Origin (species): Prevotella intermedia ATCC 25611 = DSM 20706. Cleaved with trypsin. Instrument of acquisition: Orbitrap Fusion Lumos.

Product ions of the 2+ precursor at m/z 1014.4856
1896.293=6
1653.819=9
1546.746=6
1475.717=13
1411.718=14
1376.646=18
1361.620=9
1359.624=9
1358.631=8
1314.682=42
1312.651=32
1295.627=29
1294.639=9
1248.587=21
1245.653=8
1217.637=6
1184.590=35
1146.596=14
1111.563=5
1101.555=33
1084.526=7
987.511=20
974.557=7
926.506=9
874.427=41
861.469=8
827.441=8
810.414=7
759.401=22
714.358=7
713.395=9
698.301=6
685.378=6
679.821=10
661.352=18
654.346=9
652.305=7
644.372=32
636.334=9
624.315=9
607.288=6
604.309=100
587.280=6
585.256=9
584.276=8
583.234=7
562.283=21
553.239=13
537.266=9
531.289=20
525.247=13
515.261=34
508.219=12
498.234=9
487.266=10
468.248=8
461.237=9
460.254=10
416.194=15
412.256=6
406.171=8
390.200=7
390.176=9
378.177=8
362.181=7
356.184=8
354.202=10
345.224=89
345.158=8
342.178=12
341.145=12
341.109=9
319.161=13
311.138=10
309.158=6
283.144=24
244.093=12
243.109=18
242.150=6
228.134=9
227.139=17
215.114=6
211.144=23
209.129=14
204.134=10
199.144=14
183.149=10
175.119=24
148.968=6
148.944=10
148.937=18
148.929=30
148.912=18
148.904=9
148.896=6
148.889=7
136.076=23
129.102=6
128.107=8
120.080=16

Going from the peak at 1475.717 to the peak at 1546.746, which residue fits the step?
A difference of 71.029 is observed; it matches alanine (A), residue mass 71.037.

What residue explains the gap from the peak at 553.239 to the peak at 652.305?
gap=99.066; residue=valine (V); residue mass=99.068

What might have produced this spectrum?
YFGGGAVQM(+15.99)NIDDLADGIR
Posterior probability: 90%

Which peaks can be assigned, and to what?
175.119: y1 +R, 345.224: y3 +GI, 460.254: y4 +D, 531.289: y5 +A, 644.372: y6 +L, 759.401: y7 +D, 874.427: y8 +D, 987.511: y9 +I, 1101.555: y10 +N, 1248.587: y11 +M(+15.99), 1376.646: y12 +Q, 1475.717: y13 +V, 1546.746: y14 +A, 311.138: b2 +YF, 553.239: b6, 652.305: b7 +V, 1084.526: y10-NH3, 1184.590: y11-CH4SO, 1312.651: y12-CH4SO, 1358.631: y12-H2O, 1359.624: y12-NH3, 679.821: y12-H2O 2+, 1411.718: y13-CH4SO, 1653.819: y17-CH4SO, 283.144: a2, 525.247: a6, 624.315: a7, 228.134: internal GAV, 243.109: internal GGGA, 244.093: internal ADG, 120.080: F immonium, 136.076: Y immonium

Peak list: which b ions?
b2, b6 and b7.